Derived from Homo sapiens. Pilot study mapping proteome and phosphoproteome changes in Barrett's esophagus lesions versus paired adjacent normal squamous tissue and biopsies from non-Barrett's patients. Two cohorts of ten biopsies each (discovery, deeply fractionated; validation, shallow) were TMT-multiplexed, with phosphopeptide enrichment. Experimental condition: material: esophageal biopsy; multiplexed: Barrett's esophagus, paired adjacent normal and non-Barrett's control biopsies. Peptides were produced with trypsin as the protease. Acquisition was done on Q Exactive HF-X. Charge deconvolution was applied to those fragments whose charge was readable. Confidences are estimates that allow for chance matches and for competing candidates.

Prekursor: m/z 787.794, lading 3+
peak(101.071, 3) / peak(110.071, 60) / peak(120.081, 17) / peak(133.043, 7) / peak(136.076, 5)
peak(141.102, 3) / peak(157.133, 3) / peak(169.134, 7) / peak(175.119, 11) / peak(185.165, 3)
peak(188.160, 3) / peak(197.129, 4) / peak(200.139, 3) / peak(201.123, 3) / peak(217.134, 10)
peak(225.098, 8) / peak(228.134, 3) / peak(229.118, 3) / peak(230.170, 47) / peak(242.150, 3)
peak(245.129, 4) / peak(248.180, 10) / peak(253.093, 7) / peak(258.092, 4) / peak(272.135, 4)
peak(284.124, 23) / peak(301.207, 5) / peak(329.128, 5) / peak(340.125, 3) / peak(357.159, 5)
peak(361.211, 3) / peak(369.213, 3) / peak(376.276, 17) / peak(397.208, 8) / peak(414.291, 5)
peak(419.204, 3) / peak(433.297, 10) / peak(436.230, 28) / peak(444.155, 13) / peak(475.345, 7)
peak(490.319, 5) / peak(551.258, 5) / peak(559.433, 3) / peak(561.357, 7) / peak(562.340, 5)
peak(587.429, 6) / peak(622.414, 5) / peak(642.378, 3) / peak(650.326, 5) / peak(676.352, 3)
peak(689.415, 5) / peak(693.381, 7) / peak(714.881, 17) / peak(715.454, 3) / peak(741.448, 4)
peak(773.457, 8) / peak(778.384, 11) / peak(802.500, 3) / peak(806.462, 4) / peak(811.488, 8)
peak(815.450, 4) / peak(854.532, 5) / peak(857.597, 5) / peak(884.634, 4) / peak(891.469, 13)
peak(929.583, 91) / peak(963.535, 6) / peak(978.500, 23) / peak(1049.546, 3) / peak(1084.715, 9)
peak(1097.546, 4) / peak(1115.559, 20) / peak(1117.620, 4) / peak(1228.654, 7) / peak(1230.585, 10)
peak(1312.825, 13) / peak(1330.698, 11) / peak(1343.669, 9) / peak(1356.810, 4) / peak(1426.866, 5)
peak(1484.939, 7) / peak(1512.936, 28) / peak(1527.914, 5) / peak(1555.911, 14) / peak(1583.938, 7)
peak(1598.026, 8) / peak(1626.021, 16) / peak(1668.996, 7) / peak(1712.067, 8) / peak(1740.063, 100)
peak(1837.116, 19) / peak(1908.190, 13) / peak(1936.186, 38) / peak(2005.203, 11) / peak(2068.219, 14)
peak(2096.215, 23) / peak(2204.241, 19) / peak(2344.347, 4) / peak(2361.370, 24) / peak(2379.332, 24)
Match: (tmt)-ALIK(tmt)AELDNELMEGK(tmt) (very likely, 90%)
Molecular formula: C96[13C]12H184N21[15N]3O31S
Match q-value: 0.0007
Protein: Serine/threonine-protein kinase PRP4 homolog (PRP4K, Q13523)
Protein positions: 114-128
Observed mass: 2360.360 Da
Stretches of unproven order: I3-K4, A5-E6, L7-D8
Annotation:
- cleaved tag, 230.170
- b1, 301.207
- y1, 376.276
- b2, 414.291
- y2, 433.297
- y3, 562.340
- y4-NH3, 676.352
- y4, 693.381
- y5, 806.462
- b4, 884.634
- y7, 1049.546
- b6, 1084.715
- b8, 1312.825
- b9, 1426.866
- a10, 1527.914
- b10, 1555.911
- b11, 1668.996
- p, 2361.370